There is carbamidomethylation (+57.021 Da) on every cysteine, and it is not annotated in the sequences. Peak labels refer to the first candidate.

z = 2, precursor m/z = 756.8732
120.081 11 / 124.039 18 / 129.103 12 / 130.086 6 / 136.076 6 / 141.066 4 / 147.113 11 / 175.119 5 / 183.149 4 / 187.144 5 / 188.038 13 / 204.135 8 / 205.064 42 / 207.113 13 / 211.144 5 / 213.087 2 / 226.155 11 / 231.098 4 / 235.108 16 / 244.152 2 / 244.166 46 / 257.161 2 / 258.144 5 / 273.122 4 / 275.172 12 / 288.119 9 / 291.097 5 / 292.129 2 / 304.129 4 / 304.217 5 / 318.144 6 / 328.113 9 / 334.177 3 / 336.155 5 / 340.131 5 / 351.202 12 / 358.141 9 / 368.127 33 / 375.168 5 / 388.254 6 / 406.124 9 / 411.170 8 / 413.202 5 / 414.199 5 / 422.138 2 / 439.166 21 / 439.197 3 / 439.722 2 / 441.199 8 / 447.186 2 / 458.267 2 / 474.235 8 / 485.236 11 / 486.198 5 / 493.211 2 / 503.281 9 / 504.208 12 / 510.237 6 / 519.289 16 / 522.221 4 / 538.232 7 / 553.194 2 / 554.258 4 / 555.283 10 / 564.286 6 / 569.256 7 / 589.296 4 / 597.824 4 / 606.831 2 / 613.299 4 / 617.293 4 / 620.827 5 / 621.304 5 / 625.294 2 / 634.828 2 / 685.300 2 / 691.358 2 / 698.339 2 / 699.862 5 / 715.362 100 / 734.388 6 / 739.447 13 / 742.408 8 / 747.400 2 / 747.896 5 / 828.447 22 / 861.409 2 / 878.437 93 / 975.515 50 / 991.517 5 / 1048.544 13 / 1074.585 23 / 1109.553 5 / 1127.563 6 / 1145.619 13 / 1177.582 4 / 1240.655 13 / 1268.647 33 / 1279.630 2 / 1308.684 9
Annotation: {"Imm-F": 120.081, "y1-H2O": 129.103, "y1-NH3": 130.086, "Imm-Y": 136.076, "b2-CH4SO": 141.066, "y1": 147.113, "b2": 205.064, "y2-H2O": 257.161, "y2-NH3": 258.144, "y2": 275.172, "b3-CH4SO": 304.129, "int(PDD)": 328.113, "int(YAV)": 334.177, "a3": 340.131, "b3": 368.127, "b4-CH4SO": 375.168, "y3": 388.254, "a4": 411.170, "b4": 439.166, "int(IPDD)": 441.199, "b5-CH4SO": 474.235, "y4": 503.281, "a5": 510.237, "b5": 538.232, "int(PDDIQ)": 569.256, "b6-CH4SO": 621.304, "b6": 685.300, "y6-NH3": 698.339, "y6": 715.362, "b7-CH4SO": 734.388, "y7": 828.447, "y8": 975.515, "y9": 1074.585, "y10": 1145.619, "y11": 1308.684}
Match: GM(+15.99)YAVFIPDDIQK (0.99)
Molecular formula: C69H105N15O21S
Mass error: -0.8 ppm
Explained intensity: 47%
Bonds covered: 10 of 12
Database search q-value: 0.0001
Organism: Synechocystis sp.
Precursor neutral mass: 1511.732 Da

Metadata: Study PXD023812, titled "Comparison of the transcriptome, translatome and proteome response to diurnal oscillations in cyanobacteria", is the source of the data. This one is from Synechocystis sp. PCC 6803 substr. GT-I. Sample conditions: strain: PCC 6803 substrain GT-I; material: cells; medium: BG-11; setting: turbidostat photobioreactor, artificial day-night light regime, 7% CO2. Enzyme used for proteolysis: trypsin. MS instrument: Q Exactive HF | fragmentation: HCD.